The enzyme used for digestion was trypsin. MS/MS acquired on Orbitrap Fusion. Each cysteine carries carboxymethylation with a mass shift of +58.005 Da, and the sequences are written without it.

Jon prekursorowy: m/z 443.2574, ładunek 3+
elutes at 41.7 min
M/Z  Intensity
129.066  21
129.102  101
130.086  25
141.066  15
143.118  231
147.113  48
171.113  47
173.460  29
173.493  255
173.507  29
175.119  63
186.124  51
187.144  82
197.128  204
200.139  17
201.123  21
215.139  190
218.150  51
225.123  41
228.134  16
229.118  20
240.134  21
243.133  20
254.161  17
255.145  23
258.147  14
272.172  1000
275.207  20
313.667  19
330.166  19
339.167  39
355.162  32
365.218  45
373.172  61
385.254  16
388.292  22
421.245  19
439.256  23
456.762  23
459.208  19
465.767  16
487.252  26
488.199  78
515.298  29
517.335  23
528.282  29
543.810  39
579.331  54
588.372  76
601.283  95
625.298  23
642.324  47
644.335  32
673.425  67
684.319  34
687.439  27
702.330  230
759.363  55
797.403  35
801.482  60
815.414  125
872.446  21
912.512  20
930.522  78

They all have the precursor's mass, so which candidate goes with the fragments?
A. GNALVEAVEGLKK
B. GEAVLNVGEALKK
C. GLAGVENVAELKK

Choose C, GLAGVENVAELKK. Counting the matched b and y ions gives 4 for A, 4 for B and 13 for C.

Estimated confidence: 99%
Assignments: y1-H2O (129.102) | y1-NH3 (130.086) | a2 (143.118) | y1 (147.113) | b2 (171.113) | y2 (275.207) | y3 (388.292) | y8-H2O++ (456.762) | y8++ (465.767) | y9++ (515.298) | y4 (517.335) | y10++ (543.810) | y11++ (579.331) | y5 (588.372) | y6 (687.439) | y7 (801.482) | y8-H2O (912.512) | y8 (930.522)